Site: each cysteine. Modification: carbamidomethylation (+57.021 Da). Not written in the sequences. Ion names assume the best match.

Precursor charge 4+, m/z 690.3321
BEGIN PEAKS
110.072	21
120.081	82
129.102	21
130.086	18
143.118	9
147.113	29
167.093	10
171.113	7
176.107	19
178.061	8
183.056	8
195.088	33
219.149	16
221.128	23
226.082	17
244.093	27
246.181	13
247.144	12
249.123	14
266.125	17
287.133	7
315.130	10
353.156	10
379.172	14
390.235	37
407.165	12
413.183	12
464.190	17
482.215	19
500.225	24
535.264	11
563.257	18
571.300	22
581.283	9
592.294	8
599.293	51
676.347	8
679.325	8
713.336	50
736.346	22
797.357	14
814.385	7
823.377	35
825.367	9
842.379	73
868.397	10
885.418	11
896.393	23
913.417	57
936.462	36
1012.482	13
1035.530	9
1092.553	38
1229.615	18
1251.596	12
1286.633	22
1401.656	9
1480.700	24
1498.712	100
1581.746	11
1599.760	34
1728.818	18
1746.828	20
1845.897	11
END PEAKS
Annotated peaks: 147.113 (y1), 246.181 (y2), 390.235 (y4), 592.294 (y6), 679.325 (y7), 736.346 (y8), 823.377 (y9), 936.462 (y10), 1035.530 (y11), 1092.553 (y12), 1229.615 (y13), 1286.633 (y14), 1401.656 (y15), 1498.712 (y16), 1599.760 (y17), 1746.828 (y18), 1845.897 (y19), 195.088 (b2), 266.125 (b3), 353.156 (b4), 500.225 (b5), 599.293 (b6), 713.336 (b7), 842.379 (b8), 913.417 (b9), 1012.482 (b10), 129.102 (y1-H2O), 130.086 (y1-NH3), 1480.700 (y16-H2O), 1581.746 (y17-H2O), 1728.818 (y18-H2O), 482.215 (b5-H2O), 581.283 (b6-H2O), 413.183 (b8-NH3^2), 896.393 (b9-NH3), 167.093 (a2), 571.300 (a6), 814.385 (a8), 885.418 (a9), 143.118 (int AV-CO), 171.113 (int AV), 219.149 (int FV-CO), 221.128 (int FT-CO), 226.082 (int NE-H2O), 244.093 (int NE), 247.144 (int FV), 249.123 (int FT), 315.130 (int NEA), 407.165 (int PDGH), 464.190 (int PDGHG), 563.257 (int PDGHGV), 110.072 (imm. H), 120.081 (imm. F)
Putative IDs:
1. GHASFVNEAVFTPDGHGVLSGSSDGSVK 98%
Modified residues: none; Molecular formula: C119H180N34O42; Mass error: -0.1 ppm; Share of listed intensity explained: 91%; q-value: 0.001; From protein: WD40 repeat-containing protein SMU1 (LOC118270110, A0A9R0D673); Location: 347-374; Protein's organism: Spodoptera frugiperda; Neutral mass: 2757.299 Da; Order not fixed by the main ion series: G1-H2, S23-D24, G25-S26

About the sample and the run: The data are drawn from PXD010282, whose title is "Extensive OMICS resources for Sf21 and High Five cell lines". The study's record names Spodoptera frugiperda and Trichoplusia ni. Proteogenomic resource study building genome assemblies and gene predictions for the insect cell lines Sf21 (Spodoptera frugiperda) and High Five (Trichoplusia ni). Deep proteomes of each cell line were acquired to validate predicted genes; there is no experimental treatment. Sample conditions: strain: Sf21; material: cells; extract: tryptic peptides, high pH reversed-phase prefractionated; method: MaxQuant Andromeda peak list, HCD FTMS. The proteins had been digested by trypsin. These are deconvoluted peaks, so an ion of higher charge, the precursor included, can appear at its 1+ m/z.